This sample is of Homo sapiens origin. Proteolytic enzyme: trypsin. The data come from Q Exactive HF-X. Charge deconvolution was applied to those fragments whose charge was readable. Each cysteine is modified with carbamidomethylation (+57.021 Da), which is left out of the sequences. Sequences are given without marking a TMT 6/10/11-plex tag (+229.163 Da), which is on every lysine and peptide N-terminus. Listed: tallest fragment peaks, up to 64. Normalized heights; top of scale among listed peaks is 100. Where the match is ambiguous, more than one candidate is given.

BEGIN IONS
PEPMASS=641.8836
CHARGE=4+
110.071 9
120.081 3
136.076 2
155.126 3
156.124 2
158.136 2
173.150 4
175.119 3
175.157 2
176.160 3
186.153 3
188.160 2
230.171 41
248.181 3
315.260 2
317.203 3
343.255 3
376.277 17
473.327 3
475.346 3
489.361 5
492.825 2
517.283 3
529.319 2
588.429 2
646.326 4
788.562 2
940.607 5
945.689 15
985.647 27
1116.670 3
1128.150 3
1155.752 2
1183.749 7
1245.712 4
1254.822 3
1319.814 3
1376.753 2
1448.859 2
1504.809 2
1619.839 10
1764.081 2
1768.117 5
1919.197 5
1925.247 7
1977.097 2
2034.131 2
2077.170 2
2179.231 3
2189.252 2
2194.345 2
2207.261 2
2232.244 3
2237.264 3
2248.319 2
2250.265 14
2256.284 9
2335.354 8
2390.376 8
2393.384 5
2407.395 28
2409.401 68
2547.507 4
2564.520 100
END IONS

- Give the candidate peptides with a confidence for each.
  SAEELKEMQDKVIK - 99%

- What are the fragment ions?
  2564.52 [parent+] | 230.17 [tag ion] | 376.28 [y1+] | 945.69 [y4+] | 1619.84 [b10+] | 489.36 [y2+] | 1919.20 [y10+] | 1245.71 [b7+] | 646.33 [b4+] | 317.20 [b1+] | 1319.81 [y7+] | 517.28 [b3+] | 1116.67 [b6+] | 588.43 [y3+] | 2189.25 [b13+] | 1977.10 [b11+] | 1376.75 [b8+] | 1448.86 [y8+] | 1504.81 [b9+] | 2248.32 [y13+]

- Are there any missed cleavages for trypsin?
  The sequence shows 2: after K6 and K11.

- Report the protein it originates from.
  Structural maintenance of chromosomes protein 2 (SMC2, O95347), residues 249 to 262.